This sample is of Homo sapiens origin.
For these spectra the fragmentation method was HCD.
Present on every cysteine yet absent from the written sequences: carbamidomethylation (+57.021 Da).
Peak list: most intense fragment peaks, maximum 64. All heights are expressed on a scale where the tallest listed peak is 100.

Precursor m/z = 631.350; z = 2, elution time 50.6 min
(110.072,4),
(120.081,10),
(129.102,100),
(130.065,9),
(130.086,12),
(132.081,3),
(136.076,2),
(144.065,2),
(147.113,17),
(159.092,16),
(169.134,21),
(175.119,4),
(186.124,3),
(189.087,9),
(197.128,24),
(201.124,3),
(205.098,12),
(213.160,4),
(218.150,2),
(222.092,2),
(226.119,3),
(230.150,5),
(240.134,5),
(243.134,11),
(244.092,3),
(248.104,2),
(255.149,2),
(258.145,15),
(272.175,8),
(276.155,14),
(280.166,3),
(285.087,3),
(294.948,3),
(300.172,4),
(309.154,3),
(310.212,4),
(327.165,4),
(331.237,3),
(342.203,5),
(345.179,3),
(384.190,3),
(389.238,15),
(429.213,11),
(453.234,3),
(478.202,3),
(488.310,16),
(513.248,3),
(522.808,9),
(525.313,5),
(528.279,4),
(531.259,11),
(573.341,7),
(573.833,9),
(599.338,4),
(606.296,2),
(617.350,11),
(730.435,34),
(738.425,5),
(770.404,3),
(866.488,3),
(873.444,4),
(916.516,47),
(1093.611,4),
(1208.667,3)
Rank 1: (+42.01)-FRWLEVLEK (firm)
Mods: acetylation on the N-terminus; Chemical formula: C61H92N14O15; Calculated mass: 1260.6867 Da; Explained intensity: 58%; Bonds covered: 7 of 8; Protein: Golgi-associated PDZ and coiled-coil motif-containing protein (GOPC, Q9HD26); Residues: 31-39; Taxon: Homo sapiens; Observed mass: 1260.685 Da
Matched peaks: y1 +K = 147.113; y2 +E = 276.155; y3 +L = 389.238; y4 +V = 488.310; y5 +E = 617.350; y6 +L = 730.435; y7 +W = 916.516; y1-H2O = 129.102; y1-NH3 = 130.086; y2-H2O = 258.145; y5-H2O = 599.338; y5-H2O^2 = 300.172; int(LEV) = 342.203; int(WLE) = 429.213; int(WLEV) = 528.279; imm. F = 120.081; imm. W = 159.092